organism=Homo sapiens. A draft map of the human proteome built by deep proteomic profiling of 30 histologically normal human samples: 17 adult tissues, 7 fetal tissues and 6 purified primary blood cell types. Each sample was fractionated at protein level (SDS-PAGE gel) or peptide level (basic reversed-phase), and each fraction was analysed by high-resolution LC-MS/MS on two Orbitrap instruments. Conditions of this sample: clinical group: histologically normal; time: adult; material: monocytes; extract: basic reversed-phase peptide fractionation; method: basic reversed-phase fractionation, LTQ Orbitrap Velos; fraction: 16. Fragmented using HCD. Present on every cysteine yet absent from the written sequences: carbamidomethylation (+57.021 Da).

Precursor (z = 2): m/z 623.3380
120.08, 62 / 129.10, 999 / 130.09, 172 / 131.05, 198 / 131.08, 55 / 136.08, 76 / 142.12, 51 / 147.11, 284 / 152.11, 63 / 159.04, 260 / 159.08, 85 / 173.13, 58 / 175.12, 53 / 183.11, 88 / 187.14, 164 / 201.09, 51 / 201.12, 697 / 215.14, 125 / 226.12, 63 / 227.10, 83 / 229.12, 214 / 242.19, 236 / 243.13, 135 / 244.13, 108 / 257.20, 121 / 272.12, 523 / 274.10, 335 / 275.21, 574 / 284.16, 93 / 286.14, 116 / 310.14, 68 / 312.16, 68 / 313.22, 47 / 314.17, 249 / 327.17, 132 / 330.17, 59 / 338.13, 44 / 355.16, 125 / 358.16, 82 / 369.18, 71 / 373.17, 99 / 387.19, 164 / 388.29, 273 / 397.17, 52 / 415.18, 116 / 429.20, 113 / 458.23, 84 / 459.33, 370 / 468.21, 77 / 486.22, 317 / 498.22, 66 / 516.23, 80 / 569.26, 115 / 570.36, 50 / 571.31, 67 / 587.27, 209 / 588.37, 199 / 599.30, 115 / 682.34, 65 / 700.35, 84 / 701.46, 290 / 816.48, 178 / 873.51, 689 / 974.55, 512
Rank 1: (carb)-DLTGDLEALKK
Estimated confidence: 99%
Other candidates: none
Modifications: carbamylation on the N-terminus; Molecular formula: C53H92N14O20; Calculated monoisotopic mass: 1244.6612 Da; Cleavages seen: 10 of 10; Taxon: Homo sapiens; Observed mass: 1244.661 Da
What each peak is:
147.11	y1
275.21	y2
388.29	y3
459.33	y4
588.37	y5
701.46	y6
816.48	y7
873.51	y8
974.55	y9
159.04	b1
272.12	b2
373.17	b3
129.10	y1-H2O
130.09	y1-NH3
257.20	y2-H2O
570.36	y5-H2O
355.16	b3-H2O
131.05	a1
244.13	a2
131.08	internal TG-CO
159.08	internal TG
187.14	internal LT-CO
201.09	internal EA
201.12	internal DL-CO
215.14	internal LT
229.12	internal DL
242.19	internal LK
243.13	internal LE
274.10	internal TGD
286.14	internal GDL
313.22	internal ALK
314.17	internal LEA
358.16	internal DLE
387.19	internal LTGD
415.18	internal GDLE
429.20	internal DLEA